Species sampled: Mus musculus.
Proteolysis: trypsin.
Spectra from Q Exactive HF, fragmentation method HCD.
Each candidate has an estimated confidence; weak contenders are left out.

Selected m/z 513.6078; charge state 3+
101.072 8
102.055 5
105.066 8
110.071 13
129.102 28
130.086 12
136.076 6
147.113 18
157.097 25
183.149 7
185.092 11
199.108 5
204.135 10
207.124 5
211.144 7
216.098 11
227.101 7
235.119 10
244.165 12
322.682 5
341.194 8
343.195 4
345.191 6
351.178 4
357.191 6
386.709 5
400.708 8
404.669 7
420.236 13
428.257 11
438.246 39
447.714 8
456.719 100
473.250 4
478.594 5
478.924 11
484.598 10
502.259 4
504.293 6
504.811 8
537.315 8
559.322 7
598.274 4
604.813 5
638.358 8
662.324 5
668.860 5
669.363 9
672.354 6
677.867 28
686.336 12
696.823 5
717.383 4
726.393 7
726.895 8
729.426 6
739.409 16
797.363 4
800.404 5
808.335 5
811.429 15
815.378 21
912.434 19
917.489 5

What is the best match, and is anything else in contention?
SPSRPFQTTVPHGK
How sure: 99%

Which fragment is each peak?
101.072	imm(Q)
110.071	imm(H)
129.102	y1-H2O
130.086	y1-NH3
147.113	y1
157.097	a2
185.092	b2
204.135	y2
341.194	y3
400.708	b7++
420.236	y4-H2O
438.246	y4
484.598	y13+++
537.315	y5
638.358	y6
668.860	y12-H2O++
672.354	b6
677.867	y12++
717.383	y13-H2O++
726.393	y13++
726.895	y13++ isotope
739.409	y7
800.404	b7